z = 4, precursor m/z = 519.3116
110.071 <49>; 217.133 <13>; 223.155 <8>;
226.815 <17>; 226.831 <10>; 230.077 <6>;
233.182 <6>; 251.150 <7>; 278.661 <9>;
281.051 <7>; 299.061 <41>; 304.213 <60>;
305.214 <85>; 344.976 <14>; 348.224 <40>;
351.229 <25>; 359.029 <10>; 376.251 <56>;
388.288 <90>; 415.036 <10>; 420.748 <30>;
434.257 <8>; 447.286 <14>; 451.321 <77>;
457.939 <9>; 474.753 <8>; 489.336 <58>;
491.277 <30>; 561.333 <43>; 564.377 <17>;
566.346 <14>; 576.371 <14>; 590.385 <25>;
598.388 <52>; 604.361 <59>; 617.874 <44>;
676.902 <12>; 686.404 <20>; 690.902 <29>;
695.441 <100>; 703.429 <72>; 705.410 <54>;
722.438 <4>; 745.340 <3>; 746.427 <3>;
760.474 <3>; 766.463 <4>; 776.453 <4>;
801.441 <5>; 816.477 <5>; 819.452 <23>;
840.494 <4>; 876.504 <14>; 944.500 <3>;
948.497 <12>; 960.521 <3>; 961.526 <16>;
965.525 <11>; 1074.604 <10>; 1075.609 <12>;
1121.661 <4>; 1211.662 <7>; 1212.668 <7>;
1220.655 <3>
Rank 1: [TMTpro]-EGLVHISQIADK[TMTpro]R, near certain
Monoisotopic mass: 2073.2192 Da; Intensity explained: 36%; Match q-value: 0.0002; Measured neutral mass: 2073.217 Da; Stretches of unproven order: S7-A10, K12-R13
Annotated peaks:
mz,ion
304.213,y2++
1121.661,y7
561.333,y7++
617.874,y8++
686.404,y9++
457.939,y9+++
434.257,b1
491.277,b2
604.361,b3
703.429,b4
840.494,b5
420.748,b5++
676.902,b10++
776.453,y4-NH3
576.371,a3
110.071,imm H
305.214,tag ion

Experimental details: The protease used was trypsin. Instrument | Orbitrap Fusion Lumos.